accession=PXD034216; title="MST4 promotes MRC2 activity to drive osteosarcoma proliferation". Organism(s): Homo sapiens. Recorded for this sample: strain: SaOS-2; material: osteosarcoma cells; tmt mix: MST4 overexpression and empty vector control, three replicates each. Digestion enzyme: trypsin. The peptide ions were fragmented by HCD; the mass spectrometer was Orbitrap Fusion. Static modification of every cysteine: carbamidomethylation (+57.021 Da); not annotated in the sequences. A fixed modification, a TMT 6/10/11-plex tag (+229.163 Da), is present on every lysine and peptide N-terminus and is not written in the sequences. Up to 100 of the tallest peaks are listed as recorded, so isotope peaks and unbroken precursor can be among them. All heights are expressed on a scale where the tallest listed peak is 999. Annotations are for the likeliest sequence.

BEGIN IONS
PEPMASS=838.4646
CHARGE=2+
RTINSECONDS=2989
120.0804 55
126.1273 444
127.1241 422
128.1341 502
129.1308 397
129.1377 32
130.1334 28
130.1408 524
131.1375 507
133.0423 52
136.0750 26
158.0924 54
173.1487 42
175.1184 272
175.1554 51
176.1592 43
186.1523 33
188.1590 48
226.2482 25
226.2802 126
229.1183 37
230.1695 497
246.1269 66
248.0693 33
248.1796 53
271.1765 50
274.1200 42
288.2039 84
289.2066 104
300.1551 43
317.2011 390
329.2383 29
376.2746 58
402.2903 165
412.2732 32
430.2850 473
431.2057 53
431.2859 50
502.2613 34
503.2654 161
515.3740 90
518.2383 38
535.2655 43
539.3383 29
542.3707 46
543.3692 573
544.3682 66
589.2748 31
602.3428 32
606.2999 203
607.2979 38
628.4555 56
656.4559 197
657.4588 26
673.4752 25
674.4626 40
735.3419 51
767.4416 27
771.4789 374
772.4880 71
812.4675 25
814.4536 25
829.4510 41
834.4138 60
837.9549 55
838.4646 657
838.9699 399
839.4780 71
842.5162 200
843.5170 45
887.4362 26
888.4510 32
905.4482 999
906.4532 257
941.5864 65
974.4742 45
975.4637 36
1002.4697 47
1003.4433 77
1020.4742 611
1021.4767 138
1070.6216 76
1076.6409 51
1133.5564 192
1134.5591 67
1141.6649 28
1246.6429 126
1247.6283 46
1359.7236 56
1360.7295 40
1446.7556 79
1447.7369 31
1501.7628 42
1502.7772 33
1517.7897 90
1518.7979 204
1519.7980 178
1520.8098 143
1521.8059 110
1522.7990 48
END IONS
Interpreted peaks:
  175.1184 y1
  288.2039 y2
  535.2655 y4
  606.2999 y5
  735.3419 y6
  834.4138 y7
  905.4482 y8
  1020.4742 y9
  1133.5564 y10
  1246.6429 y11
  1359.7236 y12
  317.2011 b1
  430.2850 b2
  543.3692 b3
  656.4559 b4
  771.4789 b5
  842.5162 b6
  941.5864 b7
  1070.6216 b8
  1141.6649 b9
  158.0924 y1-NH3
  271.1765 y2-NH3
  431.2057 y3-NH3
  518.2383 y4-NH3
  589.2748 y5-NH3
  887.4362 y8-H2O
  1002.4697 y9-H2O
  1003.4433 y9-NH3
  412.2732 b2-H2O
  289.2066 a1
  402.2903 a2
  515.3740 a3
  628.4555 a4
  829.4510 parent-H2O^2
  838.4646 parent^2
  229.1183 internal IN[Deamidated]
  246.1269 internal CI-CO
  248.0693 internal SC
  274.1200 internal CI
  300.1551 internal IN[Deamidated]A
  133.0423 imm. C(cam)
  230.1695 whole tag
  126.1273 tag reporter
  127.1241 tag reporter
  128.1341 tag reporter
  129.1308 tag reporter
  129.1377 tag reporter
  130.1334 tag reporter
  130.1408 tag reporter
  131.1375 tag reporter
  431.2859 b2 M+1
  544.3682 b3 M+1
  607.2979 y5 M+1
  657.4588 b4 M+1
  772.4880 b5 M+1
  838.9699 parent^2 M+1
  839.4780 parent^2 M+2
  843.5170 b6 M+1
  906.4532 y8 M+1
  1021.4767 y9 M+1
  1134.5591 y10 M+1
  1360.7295 y12 M+1
Likeliest peptide: SLLIN[Deamidated]AVEASCIR
Est. probability: 0.99
Mods: deamidation on N5
Elemental formula: C69[13C]4H127N18[15N]O23S
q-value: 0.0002